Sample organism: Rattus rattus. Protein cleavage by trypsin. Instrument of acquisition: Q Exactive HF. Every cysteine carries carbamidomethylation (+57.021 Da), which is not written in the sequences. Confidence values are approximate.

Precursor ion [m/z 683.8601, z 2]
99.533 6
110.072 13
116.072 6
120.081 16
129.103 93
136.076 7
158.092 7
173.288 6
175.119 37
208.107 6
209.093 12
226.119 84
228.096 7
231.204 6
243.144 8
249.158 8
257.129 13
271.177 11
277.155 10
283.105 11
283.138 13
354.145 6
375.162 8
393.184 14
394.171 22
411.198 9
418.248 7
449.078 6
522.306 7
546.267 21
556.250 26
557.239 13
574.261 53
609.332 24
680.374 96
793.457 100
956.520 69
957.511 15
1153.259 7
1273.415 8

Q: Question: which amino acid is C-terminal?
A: That is arginine (R).

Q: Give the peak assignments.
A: y1+ +R at 175.12, y4+ +SFL at 522.31, y5+ +S at 609.33, y6+ +A at 680.37, y7+ +I at 793.46, y8+ +Y at 956.52, b3+ +(pyro)-QGN at 283.11, b4+ +K at 411.20, b5+ +Y at 574.26, y1-NH3+ at 158.09, y2-NH3+ at 271.18, y3-NH3+ at 418.25, b4-H2O+ at 393.18, b4-NH3+ at 394.17, b5-H2O+ at 556.25, b5-NH3+ at 557.24, a5+ at 546.27, internal-NK at 243.14, internal-YI-CO at 249.16, internal-YI at 277.16, Imm-F at 120.08, Imm-Y at 136.08

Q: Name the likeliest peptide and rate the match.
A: (pyro)-QGNKYIASSFLR
ID confidence: 99%

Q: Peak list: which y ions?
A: y1, y4, y5, y6, y7 and y8.